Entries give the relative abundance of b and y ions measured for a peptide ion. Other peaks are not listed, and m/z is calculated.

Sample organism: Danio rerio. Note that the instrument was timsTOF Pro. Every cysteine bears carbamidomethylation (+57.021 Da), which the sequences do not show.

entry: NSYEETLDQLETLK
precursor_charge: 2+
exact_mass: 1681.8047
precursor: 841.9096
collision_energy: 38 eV
msms:
  - [260.1969, 29, "y2"]
  - [361.2445, 73, "y3"]
  - [365.1456, 100, "b3"]
  - [490.2871, 67, "y4"]
  - [494.1881, 89, "b4"]
  - [603.3712, 89, "y5"]
  - [623.2308, 51, "b5"]
  - [724.2784, 60, "b6"]
  - [731.4298, 46, "y6"]
  - [837.3625, 30, "b7"]
  - [846.4567, 90, "y7"]
  - [952.3894, 14, "b8"]
  - [959.5408, 67, "y8"]
  - [1060.5885, 63, "y9"]
  - [1080.4480, 22, "b9"]
  - [1189.6311, 68, "y10"]
  - [1318.6737, 36, "y11"]

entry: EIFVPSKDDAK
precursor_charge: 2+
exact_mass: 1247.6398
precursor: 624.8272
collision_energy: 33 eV
msms:
  - [243.1339, 34, "b2"]
  - [333.1768, 32, "y3"]
  - [390.2024, 43, "b3"]
  - [489.2708, 33, "b4"]
  - [576.2988, 29, "y5"]
  - [663.3308, 43, "y6"]
  - [760.3835, 100, "y7"]
  - [859.4520, 9, "y8"]
  - [1006.5204, 8, "y9"]
  - [1031.5044, 10, "b9"]

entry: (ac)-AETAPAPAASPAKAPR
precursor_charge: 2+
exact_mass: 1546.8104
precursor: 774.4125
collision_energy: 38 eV
msms:
  - [243.0975, 32, "b2"]
  - [343.2088, 30, "y3"]
  - [344.1452, 100, "b3"]
  - [415.1823, 34, "b4"]
  - [471.3038, 37, "y4"]
  - [512.2351, 20, "b5"]
  - [542.3409, 17, "y5"]
  - [583.2722, 54, "b6"]
  - [639.3937, 24, "y6"]
  - [680.3250, 7, "b7"]
  - [726.4257, 20, "y7"]
  - [797.4628, 31, "y8"]
  - [868.4999, 18, "y9"]
  - [965.5527, 65, "y10"]
  - [1036.5898, 33, "y11"]
  - [1133.6426, 63, "y12"]
  - [1204.6797, 24, "y13"]

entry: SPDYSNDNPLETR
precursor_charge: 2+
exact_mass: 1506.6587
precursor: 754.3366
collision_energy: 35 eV
msms:
  - [276.1666, 20, "y2"]
  - [300.1190, 86, "b3"]
  - [405.2092, 100, "y3"]
  - [550.2144, 22, "b5"]
  - [615.3461, 76, "y5"]
  - [664.2573, 44, "b6"]
  - [729.3890, 32, "y6"]
  - [779.2842, 88, "b7"]
  - [844.4159, 49, "y7"]
  - [958.4589, 15, "y8"]
  - [1045.4908, 42, "y9"]

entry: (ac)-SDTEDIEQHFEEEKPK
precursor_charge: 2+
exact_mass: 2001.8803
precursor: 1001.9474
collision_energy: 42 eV
msms:
  - [244.1656, 45, "y2"]
  - [346.1245, 27, "b3"]
  - [372.2605, 100, "y3"]
  - [475.1671, 43, "b4"]
  - [501.3031, 73, "y4"]
  - [590.1940, 50, "b5"]
  - [630.3457, 21, "y5"]
  - [703.2781, 34, "b6"]
  - [759.3883, 24, "y6"]
  - [832.3207, 23, "b7"]
  - [906.4567, 35, "y7"]
  - [1043.5156, 19, "y8"]
  - [1097.4382, 19, "b9"]
  - [1171.5742, 46, "y9"]
  - [1244.5066, 9, "b10"]
  - [1300.6168, 9, "y10"]
  - [1373.5492, 9, "b11"]
  - [1631.6344, 51, "b13"]

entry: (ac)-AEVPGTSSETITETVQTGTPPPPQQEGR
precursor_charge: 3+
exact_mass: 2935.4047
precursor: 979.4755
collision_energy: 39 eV
msms:
  - [243.0975, 100, "b2"]
  - [342.1660, 65, "b3"]
  - [406.2065, 36, "y7²⁺"]
  - [439.2187, 61, "b4"]
  - [454.7329, 69, "y8²⁺"]
  - [489.2416, 43, "y4"]
  - [496.2402, 27, "b5"]
  - [503.2592, 61, "y9²⁺"]
  - [553.7831, 69, "y10²⁺"]
  - [597.2878, 63, "b6"]
  - [714.3529, 85, "y6"]
  - [796.9050, 43, "y15²⁺"]
  - [811.4057, 52, "y7"]
  - [908.4584, 43, "y8"]
  - [1001.4422, 27, "b10"]
  - [1005.5112, 24, "y9"]
  - [1106.5590, 36, "y10"]
  - [1221.0931, 49, "y23²⁺"]
  - [1249.6039, 51, "y24²⁺"]
  - [1264.6281, 11, "y12"]
  - [1298.1302, 36, "y25²⁺"]

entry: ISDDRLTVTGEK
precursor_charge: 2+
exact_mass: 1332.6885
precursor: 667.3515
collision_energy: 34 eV
msms:
  - [276.1554, 31, "y2"]
  - [333.1768, 51, "y3"]
  - [431.1772, 50, "b4"]
  - [434.2245, 100, "y4"]
  - [533.2930, 19, "y5"]
  - [587.2784, 22, "b5"]
  - [634.3406, 20, "y6"]
  - [700.3624, 27, "b6"]
  - [801.4101, 34, "b7"]
  - [900.4785, 38, "b8"]
  - [903.5258, 22, "y8"]
  - [1001.5262, 50, "b9"]
  - [1133.5797, 20, "y10"]
  - [1187.5902, 17, "b11"]
  - [1220.6117, 10, "y11"]

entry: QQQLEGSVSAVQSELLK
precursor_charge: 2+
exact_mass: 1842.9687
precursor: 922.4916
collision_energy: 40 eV
msms:
  - [257.1244, 67, "b2"]
  - [260.1969, 60, "y2"]
  - [373.2809, 99, "y3"]
  - [385.1830, 88, "b3"]
  - [498.2671, 23, "b4"]
  - [502.3235, 12, "y4"]
  - [589.3555, 32, "y5"]
  - [627.3097, 62, "b5"]
  - [684.3311, 88, "b6"]
  - [717.4141, 100, "y6"]
  - [771.3632, 17, "b7"]
  - [816.4825, 43, "y7"]
  - [870.4316, 11, "b8"]
  - [887.5197, 79, "y8"]
  - [974.5517, 46, "y9"]
  - [1073.6201, 32, "y10"]
  - [1160.6521, 11, "y11"]
  - [1217.6736, 64, "y12"]
  - [1346.7162, 22, "y13"]

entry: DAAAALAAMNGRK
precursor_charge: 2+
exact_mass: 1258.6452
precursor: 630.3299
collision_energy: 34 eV
msms:
  - [258.1085, 48, "b3"]
  - [329.1456, 19, "b4"]
  - [400.1827, 100, "b5"]
  - [513.2667, 15, "b6"]
  - [605.3188, 73, "y5"]
  - [676.3559, 89, "y6"]
  - [747.3930, 18, "y7"]
  - [860.4771, 16, "y8"]
  - [931.5142, 40, "y9"]
  - [1002.5513, 34, "y10"]

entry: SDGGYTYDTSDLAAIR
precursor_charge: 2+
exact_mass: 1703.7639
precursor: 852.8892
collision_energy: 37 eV
msms:
  - [260.0877, 15, "b3"]
  - [288.2030, 23, "y2"]
  - [317.1092, 29, "b4"]
  - [359.2401, 30, "y3"]
  - [430.2773, 56, "y4"]
  - [480.1725, 76, "b5"]
  - [543.3613, 29, "y5"]
  - [581.2202, 45, "b6"]
  - [658.3882, 22, "y6"]
  - [744.2835, 16, "b7"]
  - [745.4203, 71, "y7"]
  - [846.4680, 20, "y8"]
  - [859.3105, 26, "b8"]
  - [960.3582, 14, "b9"]
  - [961.4949, 100, "y9"]
  - [1124.5582, 27, "y10"]
  - [1162.4171, 35, "b11"]
  - [1225.6060, 30, "y11"]
  - [1275.5012, 5, "b12"]
  - [1346.5383, 13, "b13"]

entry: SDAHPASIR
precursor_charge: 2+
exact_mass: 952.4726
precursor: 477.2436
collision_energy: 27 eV
msms:
  - [203.0663, 4, "b2"]
  - [274.1034, 2, "b3"]
  - [288.2030, 4, "y2"]
  - [375.2350, 4, "y3"]
  - [411.1623, 13, "b4"]
  - [446.2722, 17, "y4"]
  - [508.2150, 2, "b5"]
  - [543.3250, 100, "y5"]
  - [579.2521, 2, "b6"]
  - [666.2842, 5, "b7"]
  - [680.3839, 5, "y6"]
  - [751.4210, 3, "y7"]
  - [779.3682, 1, "b8"]

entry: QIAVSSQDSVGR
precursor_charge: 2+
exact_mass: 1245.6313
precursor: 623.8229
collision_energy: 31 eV
msms:
  - [242.1499, 6, "b2"]
  - [313.1870, 34, "b3"]
  - [412.2554, 14, "b4"]
  - [418.2408, 33, "y4"]
  - [533.2678, 19, "y5"]
  - [586.3195, 26, "b6"]
  - [661.3264, 20, "y6"]
  - [748.3584, 81, "y7"]
  - [835.3904, 100, "y8"]
  - [916.4371, 6, "b9"]
  - [934.4589, 41, "y9"]
  - [1005.4960, 53, "y10"]

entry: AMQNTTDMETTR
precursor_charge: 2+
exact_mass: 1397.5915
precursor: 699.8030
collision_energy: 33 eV
msms:
  - [203.0849, 6, "b2"]
  - [276.1666, 7, "y2"]
  - [331.1435, 25, "b3"]
  - [377.2143, 26, "y3"]
  - [445.1864, 13, "b4"]
  - [506.2569, 39, "y4"]
  - [546.2341, 11, "b5"]
  - [637.2974, 100, "y5"]
  - [647.2817, 14, "b6"]
  - [752.3243, 50, "y6"]
  - [762.3087, 7, "b7"]
  - [853.3720, 44, "y7"]
  - [954.4197, 75, "y8"]
  - [1022.3918, 4, "b9"]
  - [1068.4626, 34, "y9"]
  - [1196.5212, 7, "y10"]